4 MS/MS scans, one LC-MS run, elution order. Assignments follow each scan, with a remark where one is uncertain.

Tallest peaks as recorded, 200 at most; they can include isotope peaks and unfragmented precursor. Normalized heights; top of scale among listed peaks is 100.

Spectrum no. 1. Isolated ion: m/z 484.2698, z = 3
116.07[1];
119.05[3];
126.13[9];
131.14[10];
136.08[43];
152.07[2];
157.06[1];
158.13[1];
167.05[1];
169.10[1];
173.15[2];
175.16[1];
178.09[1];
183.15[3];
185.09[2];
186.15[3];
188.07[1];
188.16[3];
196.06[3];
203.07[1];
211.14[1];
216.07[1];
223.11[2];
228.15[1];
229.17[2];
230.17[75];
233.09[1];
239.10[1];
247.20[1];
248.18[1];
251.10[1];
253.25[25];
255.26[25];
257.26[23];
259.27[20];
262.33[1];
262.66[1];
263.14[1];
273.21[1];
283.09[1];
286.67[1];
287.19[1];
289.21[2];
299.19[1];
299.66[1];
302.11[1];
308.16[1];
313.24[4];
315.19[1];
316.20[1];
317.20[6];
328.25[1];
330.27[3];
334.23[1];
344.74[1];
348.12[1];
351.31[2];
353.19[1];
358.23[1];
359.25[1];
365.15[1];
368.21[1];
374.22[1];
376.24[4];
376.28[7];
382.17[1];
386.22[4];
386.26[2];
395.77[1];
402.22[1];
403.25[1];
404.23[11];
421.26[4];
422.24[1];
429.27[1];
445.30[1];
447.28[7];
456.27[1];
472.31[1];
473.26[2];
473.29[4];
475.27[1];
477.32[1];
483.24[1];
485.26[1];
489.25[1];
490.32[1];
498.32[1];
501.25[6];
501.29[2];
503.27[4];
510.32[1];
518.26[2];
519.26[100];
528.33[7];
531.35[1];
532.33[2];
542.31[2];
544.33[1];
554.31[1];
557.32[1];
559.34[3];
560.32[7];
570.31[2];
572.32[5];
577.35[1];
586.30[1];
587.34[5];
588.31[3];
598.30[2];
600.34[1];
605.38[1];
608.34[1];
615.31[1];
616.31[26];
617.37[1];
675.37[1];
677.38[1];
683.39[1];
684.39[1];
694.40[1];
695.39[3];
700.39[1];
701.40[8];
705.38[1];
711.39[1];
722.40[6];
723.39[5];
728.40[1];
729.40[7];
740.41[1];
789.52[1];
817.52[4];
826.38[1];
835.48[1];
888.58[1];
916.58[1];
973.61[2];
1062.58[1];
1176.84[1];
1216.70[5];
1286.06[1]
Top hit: (+229.16)-SSDPIYS(-18.01)NK(+229.16) (confidence 70%)
Measured neutral mass: 1449.788 Da
Marked peaks: 126.13: tag reporter | 131.14: tag reporter | 136.08: imm Y | 183.15: PI-CO internal | 203.07: SD internal | 211.14: PI internal | 230.17: cleaved tag | 233.09: YS(-18.01) internal | 289.21: a1 | 317.20: b1 | 353.19: y4-NH3^2+ | 359.25: y1-NH3 | 376.24: a2 | 376.28: y1 | 386.22: b2-H2O | 404.23: b2 | 472.31: y2-H2O | 473.29: y2-NH3 | 490.32: y2 | 501.25: b3-H2O | 519.26: b3 | 542.31: y3-NH3 | 559.34: y3 | 588.31: a4 | 598.30: b4-H2O | 616.31: b4 | 701.40: a5 | 705.38: y4-NH3 | 711.39: b5-H2O | 722.40: y4 | 729.40: b5 | 835.48: y5

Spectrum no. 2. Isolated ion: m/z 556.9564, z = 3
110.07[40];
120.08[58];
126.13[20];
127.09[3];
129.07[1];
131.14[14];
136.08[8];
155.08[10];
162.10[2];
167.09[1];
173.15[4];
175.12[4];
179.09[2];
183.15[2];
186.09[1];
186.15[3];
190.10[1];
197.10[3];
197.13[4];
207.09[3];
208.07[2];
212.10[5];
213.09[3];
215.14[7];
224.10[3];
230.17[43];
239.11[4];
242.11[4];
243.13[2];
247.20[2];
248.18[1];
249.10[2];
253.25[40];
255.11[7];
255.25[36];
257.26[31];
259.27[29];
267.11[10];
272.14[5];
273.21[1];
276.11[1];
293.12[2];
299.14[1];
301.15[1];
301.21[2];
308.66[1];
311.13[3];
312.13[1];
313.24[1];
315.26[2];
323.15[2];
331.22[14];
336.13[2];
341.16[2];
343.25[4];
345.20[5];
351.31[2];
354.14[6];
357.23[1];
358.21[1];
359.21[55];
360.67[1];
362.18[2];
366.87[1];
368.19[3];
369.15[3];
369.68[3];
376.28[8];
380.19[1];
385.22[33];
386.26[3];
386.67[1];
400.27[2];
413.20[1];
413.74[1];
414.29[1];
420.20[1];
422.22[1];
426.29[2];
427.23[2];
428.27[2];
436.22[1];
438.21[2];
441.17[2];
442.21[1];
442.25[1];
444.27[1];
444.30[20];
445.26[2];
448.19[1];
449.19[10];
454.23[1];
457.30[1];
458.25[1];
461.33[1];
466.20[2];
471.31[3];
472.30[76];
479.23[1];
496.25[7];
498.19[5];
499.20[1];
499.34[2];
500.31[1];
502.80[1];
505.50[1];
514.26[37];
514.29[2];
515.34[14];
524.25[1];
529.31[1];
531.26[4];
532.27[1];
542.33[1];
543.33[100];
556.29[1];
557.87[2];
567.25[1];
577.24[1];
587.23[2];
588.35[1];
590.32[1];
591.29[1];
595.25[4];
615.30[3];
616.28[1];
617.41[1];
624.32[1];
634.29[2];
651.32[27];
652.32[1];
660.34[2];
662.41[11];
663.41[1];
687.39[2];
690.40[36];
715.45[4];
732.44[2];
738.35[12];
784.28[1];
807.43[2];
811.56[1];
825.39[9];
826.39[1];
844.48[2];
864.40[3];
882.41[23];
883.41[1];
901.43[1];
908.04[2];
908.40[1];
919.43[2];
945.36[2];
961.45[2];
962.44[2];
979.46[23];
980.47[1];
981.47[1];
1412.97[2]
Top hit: (+229.16)-ELAFPGSSHEID(-18.01)R (confidence 90%)
Mods: a TMT 6/10/11-plex tag on the N-terminus and dehydration on D12; Precursor mass error: +0.2 ppm; Species: Pisum sativum; Measured neutral mass: 1667.847 Da
Marked peaks: 110.07: imm H | 120.08: imm F | 126.13: tag reporter | 127.09: PG-CO internal | 131.14: tag reporter | 155.08: PG internal | 175.12: y1 | 215.14: EI-CO internal | 224.10: PGS-H2O internal | 230.17: cleaved tag | 239.11: HE-CO internal | 242.11: PGS internal | 243.13: EI internal | 249.10: HE-H2O internal | 255.11: y2-NH3 | 267.11: HE internal | 272.14: y2 | 312.13: SSH internal | 331.22: a1 | 336.13: SHE-H2O internal | 354.14: SHE internal | 359.21: b1 | 360.67: y6-H2O^2+ | 368.19: y3-NH3 | 369.15: GSSH internal | 369.68: y6^2+ | 385.22: y3 | 413.20: y7^2+ | 441.17: SSHE internal | 444.30: a2 | 466.20: PGSSH internal | 472.30: b2 | 496.25: y4-H2O | 514.26: y4 | 515.34: a3 | 543.33: b3 | 595.25: PGSSHE internal | 634.29: y5-NH3 | 651.32: y5 | 652.32: y5 isotope | 662.41: a4 | 663.41: a4 isotope | 690.40: b4 | 738.35: y6 | 825.39: y7 | 826.39: y7 isotope | 844.48: b6 | 864.40: y8-H2O | 882.41: y8 | 883.41: y8 isotope | 961.45: y9-H2O | 962.44: y9-NH3 | 979.46: y9 | 980.47: y9 isotope | 981.47: y9 2nd isotope

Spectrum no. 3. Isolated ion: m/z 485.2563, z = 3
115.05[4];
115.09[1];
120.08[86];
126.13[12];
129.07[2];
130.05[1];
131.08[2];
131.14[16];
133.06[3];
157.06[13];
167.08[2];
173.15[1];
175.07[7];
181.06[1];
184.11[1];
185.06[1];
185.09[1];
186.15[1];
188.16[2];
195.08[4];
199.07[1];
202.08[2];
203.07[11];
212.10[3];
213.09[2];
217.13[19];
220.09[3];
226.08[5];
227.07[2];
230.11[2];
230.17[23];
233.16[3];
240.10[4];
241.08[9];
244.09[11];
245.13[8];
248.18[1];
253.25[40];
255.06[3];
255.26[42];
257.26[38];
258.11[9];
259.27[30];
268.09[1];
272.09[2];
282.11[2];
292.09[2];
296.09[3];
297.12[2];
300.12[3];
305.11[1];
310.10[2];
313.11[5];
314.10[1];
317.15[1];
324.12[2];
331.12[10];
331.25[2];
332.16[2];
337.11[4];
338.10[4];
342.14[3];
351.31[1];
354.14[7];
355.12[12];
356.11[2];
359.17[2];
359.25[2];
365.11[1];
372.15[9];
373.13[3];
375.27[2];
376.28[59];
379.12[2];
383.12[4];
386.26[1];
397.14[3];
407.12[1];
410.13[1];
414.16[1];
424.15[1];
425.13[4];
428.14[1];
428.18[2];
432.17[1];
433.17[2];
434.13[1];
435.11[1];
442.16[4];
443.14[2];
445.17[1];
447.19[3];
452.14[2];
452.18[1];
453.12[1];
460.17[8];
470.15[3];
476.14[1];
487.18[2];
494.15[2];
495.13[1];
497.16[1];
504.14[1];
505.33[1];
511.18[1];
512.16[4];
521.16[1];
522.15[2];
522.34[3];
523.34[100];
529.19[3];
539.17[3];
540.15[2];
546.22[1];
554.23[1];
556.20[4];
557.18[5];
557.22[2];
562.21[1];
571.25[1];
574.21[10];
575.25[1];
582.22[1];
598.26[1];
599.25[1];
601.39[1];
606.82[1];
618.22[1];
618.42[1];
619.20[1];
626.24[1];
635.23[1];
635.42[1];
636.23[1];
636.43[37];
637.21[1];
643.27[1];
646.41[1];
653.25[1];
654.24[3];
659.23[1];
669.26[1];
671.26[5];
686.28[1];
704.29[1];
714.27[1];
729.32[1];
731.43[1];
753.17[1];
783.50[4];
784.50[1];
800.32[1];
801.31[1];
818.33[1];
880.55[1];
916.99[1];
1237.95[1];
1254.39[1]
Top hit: SDQENPFIFK(+229.16) (confidence 99%)
Mods: a TMT 6/10/11-plex tag on K10; Precursor mass error: +1.3 ppm; Measured neutral mass: 1452.747 Da
Marked peaks: 120.08: imm F | 126.13: tag reporter | 131.14: tag reporter | 175.07: a2 | 184.11: NP-CO internal | 185.06: b2-H2O | 203.07: b2 | 212.10: NP internal | 217.13: PF-CO internal | 230.11: QE-CO internal | 230.17: cleaved tag | 240.10: QE-H2O internal | 244.09: DQ internal | 245.13: PF internal | 258.11: QE internal | 313.11: b3-H2O | 314.10: b3-NH3 | 331.12: b3 | 354.14: QEN-H2O internal | 355.12: DQE-H2O internal | 359.17: NPF internal | 359.25: y1-NH3 | 372.15: QEN internal | 373.13: DQE internal | 376.28: y1 | 432.17: a4 | 442.16: b4-H2O | 443.14: b4-NH3 | 460.17: b4 | 487.18: DQEN internal | 505.33: y2-H2O | 523.34: y2 | 546.22: a5 | 556.20: b5-H2O | 557.18: b5-NH3 | 574.21: b5 | 618.42: y3-H2O | 636.43: y3 | 643.27: a6 | 653.25: b6-H2O | 654.24: b6-NH3 | 671.26: b6 | 783.50: y4 | 784.50: y4 isotope | 800.32: b7-H2O | 801.31: b7-NH3 | 818.33: b7 | 880.55: y5

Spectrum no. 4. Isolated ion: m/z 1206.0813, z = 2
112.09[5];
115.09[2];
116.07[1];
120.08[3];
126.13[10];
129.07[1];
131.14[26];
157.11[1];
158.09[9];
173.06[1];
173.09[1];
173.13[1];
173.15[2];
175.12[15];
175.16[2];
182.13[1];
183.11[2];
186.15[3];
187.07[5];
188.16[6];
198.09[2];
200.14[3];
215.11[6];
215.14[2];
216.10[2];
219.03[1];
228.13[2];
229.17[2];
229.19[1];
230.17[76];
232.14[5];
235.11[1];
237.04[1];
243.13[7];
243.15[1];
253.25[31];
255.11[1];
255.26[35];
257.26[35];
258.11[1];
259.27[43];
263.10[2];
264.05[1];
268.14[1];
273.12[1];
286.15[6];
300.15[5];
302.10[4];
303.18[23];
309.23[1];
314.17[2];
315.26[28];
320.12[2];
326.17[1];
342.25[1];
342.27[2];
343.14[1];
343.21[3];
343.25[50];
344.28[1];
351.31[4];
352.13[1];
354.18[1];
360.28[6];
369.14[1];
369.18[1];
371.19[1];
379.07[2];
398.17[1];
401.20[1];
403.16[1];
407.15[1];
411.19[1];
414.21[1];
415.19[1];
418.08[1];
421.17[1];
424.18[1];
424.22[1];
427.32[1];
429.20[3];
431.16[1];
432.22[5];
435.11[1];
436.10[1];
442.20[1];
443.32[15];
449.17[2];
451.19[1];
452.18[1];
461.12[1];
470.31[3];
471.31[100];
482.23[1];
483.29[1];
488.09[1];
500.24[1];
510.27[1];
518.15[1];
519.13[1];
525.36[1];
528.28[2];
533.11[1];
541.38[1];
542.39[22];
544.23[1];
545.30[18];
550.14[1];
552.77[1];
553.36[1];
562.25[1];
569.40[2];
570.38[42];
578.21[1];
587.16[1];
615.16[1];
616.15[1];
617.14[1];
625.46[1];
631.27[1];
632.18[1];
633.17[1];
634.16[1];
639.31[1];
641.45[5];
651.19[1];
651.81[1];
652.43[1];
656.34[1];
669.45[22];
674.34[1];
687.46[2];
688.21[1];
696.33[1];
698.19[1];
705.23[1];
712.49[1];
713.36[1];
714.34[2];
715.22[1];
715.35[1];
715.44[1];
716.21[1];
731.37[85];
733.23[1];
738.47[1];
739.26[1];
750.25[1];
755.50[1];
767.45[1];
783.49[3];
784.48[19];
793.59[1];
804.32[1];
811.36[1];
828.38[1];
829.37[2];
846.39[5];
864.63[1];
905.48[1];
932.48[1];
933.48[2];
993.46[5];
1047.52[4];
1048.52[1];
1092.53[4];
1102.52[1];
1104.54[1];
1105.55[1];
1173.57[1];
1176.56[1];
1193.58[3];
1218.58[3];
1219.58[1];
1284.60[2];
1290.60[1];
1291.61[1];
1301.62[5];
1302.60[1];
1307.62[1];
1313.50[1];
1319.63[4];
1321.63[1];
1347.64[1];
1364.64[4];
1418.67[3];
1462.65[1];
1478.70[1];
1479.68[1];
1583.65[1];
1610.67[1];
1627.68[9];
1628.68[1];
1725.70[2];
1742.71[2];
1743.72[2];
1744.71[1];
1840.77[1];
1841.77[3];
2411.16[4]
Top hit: [+229.1629]-LQVVN[+0.9840]C[+45.9877]NGNTVFDGELEAGR (confidence 90%)
Measured neutral mass: 2410.148 Da
Marked peaks: 112.09: imm R-NH3 | 120.08: imm F | 126.13: tag reporter | 129.07: AG internal | 131.14: tag reporter | 157.11: y1-H2O | 158.09: y1-NH3 | 173.06: DG internal | 175.12: y1 | 187.07: GE internal | 198.09: NT-H2O internal | 200.14: QV-CO internal | 215.11: y2-NH3 | 215.14: EL-CO internal | 216.10: NT internal | 228.13: QV internal | 230.17: cleaved tag | 232.14: y2 | 235.11: FD-CO internal | 243.13: EL internal | 255.11: GNT-H2O internal | 258.11: EAG internal | 263.10: FD internal | 264.05: C[+45.9877]N internal | 273.12: GNT internal | 286.15: y3-NH3 | 300.15: GEL internal | 302.10: DGE internal | 303.18: y3 | 314.17: VVN[+0.9840] internal | 315.26: a1 | 320.12: FDG internal | 343.25: b1 | 371.19: LEAG internal | 379.07: N[+0.9840]C[+45.9877]N internal | 414.21: y4-H2O | 415.19: y4-NH3 | 429.20: GELE internal | 432.22: y4 | 435.11: C[+45.9877]NGN internal | 436.10: N[+0.9840]C[+45.9877]NG internal | 443.32: a2 | 449.17: FDGE internal | 471.31: b2 | 528.28: y5-NH3 | 542.39: a3 | 545.30: y5 | 553.36: b3-NH3 | 570.38: b3 | 641.45: a4 | 652.43: b4-NH3 | 656.34: y6-H2O | 669.45: b4 | 674.34: y6 | 713.36: y7-H2O | 714.34: y7-NH3 | 715.35: y7-NH3 isotope | 731.37: y7 | 767.45: b5-NH3 | 784.48: b5 | 828.38: y8-H2O | 829.37: y8-NH3 | 846.39: y8 | 905.48: a6 | 933.48: b6 | 993.46: y9 | 1047.52: b7 | 1048.52: b7 isotope | 1092.53: y10 | 1104.54: b8 | 1176.56: y11-NH3 | 1193.58: y11 | 1218.58: b9 | 1219.58: b9 isotope | 1290.60: y12-NH3 | 1301.62: b10-H2O | 1302.60: b10-NH3 | 1307.62: y12 | 1319.63: b10 | 1364.64: y13 | 1478.70: y14 | 1627.68: y15 | 1628.68: y15 isotope | 1725.70: y16-NH3 | 1742.71: y16 | 1743.72: y16 isotope | 1841.77: y17 | 2411.16: prec

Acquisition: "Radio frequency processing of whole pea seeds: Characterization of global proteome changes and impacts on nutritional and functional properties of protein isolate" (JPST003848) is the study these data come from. The sample material stems from Lathyrus oleraceus subsp. oleraceus. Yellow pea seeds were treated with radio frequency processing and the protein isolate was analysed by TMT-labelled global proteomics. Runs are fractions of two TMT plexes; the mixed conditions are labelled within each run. The sample: material: seed protein isolate. The protein sample was treated with trypsin for digestion. Spectra were acquired on Q Exactive.